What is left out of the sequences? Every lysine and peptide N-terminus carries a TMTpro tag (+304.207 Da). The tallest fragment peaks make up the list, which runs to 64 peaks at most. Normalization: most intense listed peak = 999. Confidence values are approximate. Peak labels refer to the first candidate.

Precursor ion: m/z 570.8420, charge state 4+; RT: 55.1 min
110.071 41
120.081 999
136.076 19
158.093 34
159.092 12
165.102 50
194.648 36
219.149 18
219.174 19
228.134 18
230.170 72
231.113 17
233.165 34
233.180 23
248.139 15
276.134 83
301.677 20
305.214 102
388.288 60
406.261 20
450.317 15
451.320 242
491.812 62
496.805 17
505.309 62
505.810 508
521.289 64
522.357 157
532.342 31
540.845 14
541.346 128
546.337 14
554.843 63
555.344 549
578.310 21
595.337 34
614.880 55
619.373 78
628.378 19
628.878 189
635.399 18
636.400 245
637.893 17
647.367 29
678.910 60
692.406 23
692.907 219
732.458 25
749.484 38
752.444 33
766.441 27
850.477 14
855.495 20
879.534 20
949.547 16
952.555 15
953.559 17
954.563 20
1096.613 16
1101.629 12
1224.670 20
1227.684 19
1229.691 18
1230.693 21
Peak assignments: y1 (451.320); y2 (522.357); y3 (636.400); y4 (749.484); b1 (406.261); b2 (521.289); b3 (578.310); b4^2 (505.810); b5^2 (555.344); b6^2 (628.878); b7^2 (692.907); b8^2 (766.441); y3-NH3 (619.373); y4-NH3 (732.458); b4-H2O^2 (496.805); b5-H2O^2 (546.337); int. LN (228.134); int. FQ-CO (248.139); int. FQ (276.134); imm F (120.081); tag ion (305.214)
Proposed peptide: TDGKVFQFLNAK
Chance of being right: 99%
Modified residues: only the fixed ones
Calculated monoisotopic mass: 2279.3459 Da
Precursor mass error: -3.1 ppm
Protein match: Large ribosomal subunit protein eL24 (RPL24, P83731)
Location: 24-35
Species: Homo sapiens
Neutral mass: 2279.339 Da

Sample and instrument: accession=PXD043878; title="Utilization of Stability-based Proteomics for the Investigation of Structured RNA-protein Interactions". The sample was obtained from Homo sapiens. Conditions of this sample: strain: LNCaP; material: nuclear lysate. enzyme=trypsin. Acquisition: HCD on Orbitrap Exploris 480.